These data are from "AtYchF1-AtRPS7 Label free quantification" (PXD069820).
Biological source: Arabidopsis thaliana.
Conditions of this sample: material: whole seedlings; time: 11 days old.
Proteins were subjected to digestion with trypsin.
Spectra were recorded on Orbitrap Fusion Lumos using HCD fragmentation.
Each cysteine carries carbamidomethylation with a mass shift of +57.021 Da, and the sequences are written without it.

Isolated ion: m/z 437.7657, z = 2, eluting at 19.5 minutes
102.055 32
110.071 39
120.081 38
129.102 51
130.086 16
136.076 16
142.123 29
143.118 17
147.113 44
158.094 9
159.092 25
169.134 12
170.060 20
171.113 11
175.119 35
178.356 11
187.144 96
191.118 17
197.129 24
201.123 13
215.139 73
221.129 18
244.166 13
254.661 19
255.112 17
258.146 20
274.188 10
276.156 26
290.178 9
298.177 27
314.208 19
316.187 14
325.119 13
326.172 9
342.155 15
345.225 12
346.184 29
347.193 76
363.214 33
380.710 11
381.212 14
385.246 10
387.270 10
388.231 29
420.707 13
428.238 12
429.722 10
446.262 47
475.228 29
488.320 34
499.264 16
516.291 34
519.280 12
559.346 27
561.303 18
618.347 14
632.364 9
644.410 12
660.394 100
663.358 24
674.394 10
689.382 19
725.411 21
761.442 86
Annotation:
immonium E: 102.055
y1-H2O+: 129.102
y1-NH3+: 130.086
int(VA-CO): 143.118
y1+: 147.113
int(VA): 171.113
a2+: 187.144
b2-H2O+: 197.129
b2+: 215.139
y2-H2O+: 258.146
y2+: 276.156
b3-H2O+: 298.177
int(TLV): 314.208
b3+: 316.187
y3+: 347.193
int(TLVA): 385.246
y4+: 446.262
y5+: 559.346
y6+: 660.394
y7+: 761.442
Candidate peptides:
- ITTLVAEK (high)
Modifications: none | Molecular formula: C39H71N9O13 | Explained intensity: 50% | Bond coverage: 7 of 7 | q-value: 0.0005 | Measured neutral mass: 873.517 Da | Residues whose order the peaks leave open: none